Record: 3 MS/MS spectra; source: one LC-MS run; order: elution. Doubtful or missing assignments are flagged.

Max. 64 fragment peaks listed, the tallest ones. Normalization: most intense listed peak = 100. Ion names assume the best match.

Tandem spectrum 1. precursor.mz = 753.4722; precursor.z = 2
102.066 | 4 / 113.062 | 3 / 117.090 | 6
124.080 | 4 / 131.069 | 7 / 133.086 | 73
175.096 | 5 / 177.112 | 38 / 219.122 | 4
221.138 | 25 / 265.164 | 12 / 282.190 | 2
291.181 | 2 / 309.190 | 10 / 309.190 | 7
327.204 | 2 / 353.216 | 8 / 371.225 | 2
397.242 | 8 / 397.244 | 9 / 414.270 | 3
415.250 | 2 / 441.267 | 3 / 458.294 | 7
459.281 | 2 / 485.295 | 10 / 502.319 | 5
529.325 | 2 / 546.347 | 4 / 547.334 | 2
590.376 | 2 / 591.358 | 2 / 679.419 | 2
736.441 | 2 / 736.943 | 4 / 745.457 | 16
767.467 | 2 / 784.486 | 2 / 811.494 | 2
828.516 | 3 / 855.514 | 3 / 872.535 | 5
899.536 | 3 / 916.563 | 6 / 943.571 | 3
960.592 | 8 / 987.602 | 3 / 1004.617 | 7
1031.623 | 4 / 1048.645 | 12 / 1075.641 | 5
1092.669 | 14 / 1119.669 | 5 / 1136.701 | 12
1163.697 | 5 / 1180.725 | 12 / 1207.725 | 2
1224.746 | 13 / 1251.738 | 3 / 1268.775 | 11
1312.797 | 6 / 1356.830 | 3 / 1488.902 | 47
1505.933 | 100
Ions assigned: nothing assigned
ID: unassigned

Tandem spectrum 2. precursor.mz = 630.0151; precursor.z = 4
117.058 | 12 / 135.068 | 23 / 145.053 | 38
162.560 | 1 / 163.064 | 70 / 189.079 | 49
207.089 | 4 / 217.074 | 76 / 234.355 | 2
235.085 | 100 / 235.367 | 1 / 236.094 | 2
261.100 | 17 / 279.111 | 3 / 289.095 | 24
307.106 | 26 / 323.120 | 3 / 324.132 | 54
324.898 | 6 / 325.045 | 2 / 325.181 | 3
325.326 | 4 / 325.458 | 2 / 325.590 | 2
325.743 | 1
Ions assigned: nothing assigned
ID: no reliable match

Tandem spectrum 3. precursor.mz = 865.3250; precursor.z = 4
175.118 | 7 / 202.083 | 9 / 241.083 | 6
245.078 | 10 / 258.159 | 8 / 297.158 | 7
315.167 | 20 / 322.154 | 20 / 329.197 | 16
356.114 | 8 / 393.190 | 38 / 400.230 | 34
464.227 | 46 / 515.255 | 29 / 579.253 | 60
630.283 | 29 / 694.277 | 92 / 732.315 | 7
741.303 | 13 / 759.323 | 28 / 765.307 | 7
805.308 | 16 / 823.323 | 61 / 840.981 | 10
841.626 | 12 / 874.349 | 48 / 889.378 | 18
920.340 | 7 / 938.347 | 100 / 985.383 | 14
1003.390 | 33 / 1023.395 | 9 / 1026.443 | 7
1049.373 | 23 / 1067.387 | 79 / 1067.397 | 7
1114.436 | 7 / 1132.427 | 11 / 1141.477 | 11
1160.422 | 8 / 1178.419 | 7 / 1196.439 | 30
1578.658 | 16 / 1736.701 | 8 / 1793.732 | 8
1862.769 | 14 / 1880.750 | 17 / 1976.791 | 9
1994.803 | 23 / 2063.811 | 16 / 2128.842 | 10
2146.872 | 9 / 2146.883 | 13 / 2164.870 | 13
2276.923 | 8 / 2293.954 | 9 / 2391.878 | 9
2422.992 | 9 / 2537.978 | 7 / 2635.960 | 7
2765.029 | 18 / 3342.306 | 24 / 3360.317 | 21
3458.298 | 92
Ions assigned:
175.118,y1
202.083,b2
245.078,int ED
297.158,b3-H2O
315.167,b3
322.154,y2
393.190,y3
400.230,y4-CH4SO
464.227,y4
515.255,y5-CH4SO
579.253,y5
630.283,y6-CH4SO
694.277,y6
732.315,b14^2
759.323,y7-CH4SO
805.308,y7-H2O
823.323,y7
840.981,b24^3
874.349,y8-CH4SO
889.378,b9
920.340,y8-H2O
938.347,y8
1003.390,y9-CH4SO
1026.443,b10
1049.373,y9-H2O
1067.397,y9
1141.477,b11
1178.419,y10-H2O
1196.439,y10
1578.658,b15
1736.701,b17
1793.732,b18
1862.769,b19-H3PO4
1976.791,b20-H3PO4
2063.811,b21-H3PO4
2164.870,b22-H3PO4
2293.954,b23-H3PO4
2391.878,b23
2422.992,b24-H3PO4
2537.978,b25-H3PO4
2635.960,b25
2765.029,b26
ID: NSIAGHGHDHDHGQDTGGS(ph)NSTEEDEDDAAM(ox)R, probability 45%; NSIAGHGHDHDHGQDTGGSNS(ph)TEEDEDDAAM(ox)R, probability 40%; NSIAGHGHDHDHGQDTGGSNST(ph)EEDEDDAAM(ox)R, probability 15%

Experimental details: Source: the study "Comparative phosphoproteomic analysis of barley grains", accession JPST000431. The study asks how abscisic acid signalling through protein phosphorylation changes during after-ripening, when barley seed dormancy is lost. Phosphoproteomes of embryos from barley grains were compared. The protease here was trypsin. Instrument for these spectra: TripleTOF 5600.